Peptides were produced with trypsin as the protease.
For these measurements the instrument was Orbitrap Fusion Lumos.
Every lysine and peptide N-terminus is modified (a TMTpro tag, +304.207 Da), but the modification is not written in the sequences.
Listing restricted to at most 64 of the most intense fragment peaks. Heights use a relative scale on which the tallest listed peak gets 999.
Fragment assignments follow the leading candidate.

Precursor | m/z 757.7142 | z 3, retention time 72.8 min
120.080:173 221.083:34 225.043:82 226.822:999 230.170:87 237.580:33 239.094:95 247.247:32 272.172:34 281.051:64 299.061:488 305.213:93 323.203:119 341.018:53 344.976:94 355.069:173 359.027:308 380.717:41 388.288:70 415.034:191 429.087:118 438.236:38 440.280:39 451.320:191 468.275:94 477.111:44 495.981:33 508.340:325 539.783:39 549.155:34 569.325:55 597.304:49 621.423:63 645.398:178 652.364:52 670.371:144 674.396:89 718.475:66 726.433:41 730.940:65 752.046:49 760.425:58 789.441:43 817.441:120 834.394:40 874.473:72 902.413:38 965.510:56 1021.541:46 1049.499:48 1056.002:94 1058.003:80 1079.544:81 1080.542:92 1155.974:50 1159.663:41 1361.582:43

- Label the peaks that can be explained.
  - imm(F), 120.080
- whole tag, 305.213
- y3++, 323.203
- y4++, 380.717
- a1, 440.280
- y1, 451.320
- b1, 468.275
- y2, 508.340
- y7++, 539.783
- b2, 569.325
- y3, 645.398
- b3-H2O, 652.364
- b3, 670.371
- precursor-NH3+++, 752.046
- y4, 760.425
- a4, 789.441
- b4, 817.441
- y5, 874.473
- y6, 1021.541
- b6, 1079.544
- b6 M+1, 1080.542

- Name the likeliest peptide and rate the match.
  - YTTFFDNGFNDHGK, near certain, 99%

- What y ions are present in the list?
  y1, y2, y3, y4, y5, y6 and y7.

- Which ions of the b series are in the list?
  b1, b2, b3, b4 and b6.

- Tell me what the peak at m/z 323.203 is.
  Peak at m/z 323.203, assigned y3++: the last 3 residues (HGK), charge 2+.

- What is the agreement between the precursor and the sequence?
  Theoretical m/z = 757.7157, thus error = -2.0 ppm.